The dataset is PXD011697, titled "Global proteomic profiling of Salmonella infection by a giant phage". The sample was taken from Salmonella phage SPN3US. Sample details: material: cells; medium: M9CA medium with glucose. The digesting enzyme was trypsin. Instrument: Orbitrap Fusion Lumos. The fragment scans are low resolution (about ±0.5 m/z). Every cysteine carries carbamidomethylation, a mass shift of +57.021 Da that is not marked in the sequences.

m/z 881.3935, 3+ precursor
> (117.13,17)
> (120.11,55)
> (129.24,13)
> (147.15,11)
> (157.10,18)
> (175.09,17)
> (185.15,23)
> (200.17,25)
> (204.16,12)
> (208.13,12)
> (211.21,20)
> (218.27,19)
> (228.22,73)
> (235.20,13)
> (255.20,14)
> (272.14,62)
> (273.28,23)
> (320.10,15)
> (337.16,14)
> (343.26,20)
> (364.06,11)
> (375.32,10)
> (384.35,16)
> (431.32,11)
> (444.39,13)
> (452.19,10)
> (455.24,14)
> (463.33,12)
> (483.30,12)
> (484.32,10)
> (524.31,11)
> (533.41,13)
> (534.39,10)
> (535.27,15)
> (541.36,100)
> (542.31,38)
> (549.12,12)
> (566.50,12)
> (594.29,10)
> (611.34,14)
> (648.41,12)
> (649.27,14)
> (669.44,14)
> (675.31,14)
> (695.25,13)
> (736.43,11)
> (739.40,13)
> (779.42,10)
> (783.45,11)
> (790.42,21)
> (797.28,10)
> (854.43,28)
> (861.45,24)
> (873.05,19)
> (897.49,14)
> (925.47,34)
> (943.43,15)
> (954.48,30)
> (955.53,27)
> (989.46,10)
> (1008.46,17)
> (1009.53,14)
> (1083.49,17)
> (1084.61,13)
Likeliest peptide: QPQDKDTM[Oxidation]FAFSM[Oxidation]EGNNQPTAPR - probable, 90%
Mass error: +1.9 ppm
Matched intensity: 39%
Bond coverage: 10 of 22
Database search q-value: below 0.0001
Stretches of unproven order: Q1-M13
Annotated peaks:
- 120.11: Imm-F
- 157.10: y1-H2O
- 175.09: y1
- 208.13: b2-H2O
- 272.14: y2
- 337.16: b3-NH3
- 343.26: y3
- 444.39: y4
- 452.19: b4-NH3
- 524.31: y5-NH3
- 541.36: y5
- 542.31: y5 13C
- 669.44: y6
- 695.25: b6-NH3
- 783.45: y7
- 897.49: y8
- 954.48: y9
- 1083.49: y10
- 1084.61: y10 13C